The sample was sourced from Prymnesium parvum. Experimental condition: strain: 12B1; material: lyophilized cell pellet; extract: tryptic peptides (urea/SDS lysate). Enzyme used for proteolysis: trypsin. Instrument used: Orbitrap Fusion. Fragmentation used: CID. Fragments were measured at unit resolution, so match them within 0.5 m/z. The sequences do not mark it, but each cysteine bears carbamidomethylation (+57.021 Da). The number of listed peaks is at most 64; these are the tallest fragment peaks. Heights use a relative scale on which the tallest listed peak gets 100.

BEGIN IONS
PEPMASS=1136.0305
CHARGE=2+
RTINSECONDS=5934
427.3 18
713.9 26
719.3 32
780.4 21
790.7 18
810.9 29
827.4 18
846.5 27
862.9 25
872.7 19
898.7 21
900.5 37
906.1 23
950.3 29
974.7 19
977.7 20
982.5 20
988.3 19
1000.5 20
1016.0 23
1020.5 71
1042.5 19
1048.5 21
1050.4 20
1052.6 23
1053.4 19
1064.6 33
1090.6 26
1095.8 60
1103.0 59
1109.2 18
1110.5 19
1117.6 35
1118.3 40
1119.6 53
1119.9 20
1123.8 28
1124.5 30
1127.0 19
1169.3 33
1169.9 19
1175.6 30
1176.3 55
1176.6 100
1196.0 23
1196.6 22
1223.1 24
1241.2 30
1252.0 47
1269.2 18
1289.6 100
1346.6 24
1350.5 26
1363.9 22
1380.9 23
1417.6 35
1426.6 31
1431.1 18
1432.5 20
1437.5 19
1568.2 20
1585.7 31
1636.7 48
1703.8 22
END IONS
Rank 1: LGWDYPLHLGVTEAGEGEDGR, confident
Formula: C100H147N27O34; Theoretical neutral mass: 2270.0604 Da; Precursor mass error: -6.1 ppm; Cleavages seen: 9 of 20; Source protein: 4-hydroxy-3-methylbut-2-en-1-yl diphosphate synthase (ferredoxin), chloroplastic (AB1Y20_000361, A0AB34K8B9); Species: Prymnesium parvum; Neutral mass: 2270.046 Da
What each peak is: y14 2+ (713.9); y7 (719.3); b7-H2O (827.4); b17 2+ (898.7); y17 2+ (900.5); b8 (982.5); y10 (1020.5); b9 (1095.8); y11 (1119.6); prec-H2O 2+ (1127.0); y12 (1176.6); y13 (1289.6); y14 (1426.6); y16 (1636.7)